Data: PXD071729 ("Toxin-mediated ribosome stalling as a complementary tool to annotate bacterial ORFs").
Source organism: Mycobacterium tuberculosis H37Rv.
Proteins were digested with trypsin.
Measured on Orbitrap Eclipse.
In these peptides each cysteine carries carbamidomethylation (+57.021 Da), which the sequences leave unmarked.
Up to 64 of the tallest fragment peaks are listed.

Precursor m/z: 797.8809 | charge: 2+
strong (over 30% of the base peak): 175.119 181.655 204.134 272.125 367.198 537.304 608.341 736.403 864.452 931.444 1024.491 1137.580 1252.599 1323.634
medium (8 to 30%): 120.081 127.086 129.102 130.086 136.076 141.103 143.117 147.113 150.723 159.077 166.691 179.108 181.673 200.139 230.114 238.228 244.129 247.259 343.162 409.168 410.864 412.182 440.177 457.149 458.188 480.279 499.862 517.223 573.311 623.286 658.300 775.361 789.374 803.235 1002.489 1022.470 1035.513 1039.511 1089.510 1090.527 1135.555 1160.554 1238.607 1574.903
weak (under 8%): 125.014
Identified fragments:
m/z 147.11: y1 +K
m/z 204.13: y2 +G
m/z 367.20: y3 +Y
m/z 480.28: y4 +I
m/z 537.30: y5 +G
m/z 608.34: y6 +A
m/z 736.40: y7 +Q
m/z 864.45: y8 +Q
m/z 1024.49: y9 +C
m/z 1137.58: y10 +L
m/z 1252.60: y11 +D
m/z 1323.63: y12 +A
m/z 272.13: b3 +N(deam)GV
m/z 343.16: b4 +A
m/z 458.19: b5 +D
m/z 129.10: y1-H2O
m/z 130.09: y1-NH3
m/z 440.18: b5-H2O
m/z 244.13: a3
m/z 789.37: precursor-NH3++
m/z 136.08: imm. Y
Assignment: N(deam)GVADLCQQAGIYGK
Confidence: firm
PTMs: deamidation on N1
Theoretical neutral mass: 1593.7457 Da
Precursor error: +1.0 ppm
Backbone bonds with an ion: 12 of 14
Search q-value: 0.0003
Protein: Protein RecA (recA, P9WHJ3)
Residues: 427-441
Protein's organism: Mycobacterium tuberculosis